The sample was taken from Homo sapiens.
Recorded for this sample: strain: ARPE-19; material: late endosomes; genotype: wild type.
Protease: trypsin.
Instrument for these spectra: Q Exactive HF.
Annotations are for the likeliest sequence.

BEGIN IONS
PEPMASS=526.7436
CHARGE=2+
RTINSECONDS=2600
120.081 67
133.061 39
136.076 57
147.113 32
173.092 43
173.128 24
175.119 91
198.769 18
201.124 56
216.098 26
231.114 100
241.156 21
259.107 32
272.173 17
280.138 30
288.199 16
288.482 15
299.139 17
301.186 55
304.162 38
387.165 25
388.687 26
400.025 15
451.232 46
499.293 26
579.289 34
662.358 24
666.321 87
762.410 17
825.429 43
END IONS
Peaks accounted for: {"imm F": 120.081, "y1": 175.119, "int QS": 216.098, "a2": 231.114, "b2": 259.107, "y2": 304.162, "b3": 387.165, "y6-H2O++": 388.687, "y3": 451.232, "y4": 579.289, "y5": 666.321}
Possible peptides:
1) (pyro)-QFQSQFER [near certain, 99%]
PTMs: cyclisation to pyroglutamate on the N-terminus | Mass error: +0.3 ppm | Bond coverage: 6 of 7 | From protein: Phosphatidylinositol 4-kinase type 2-beta (PI4K2B, Q8TCG2)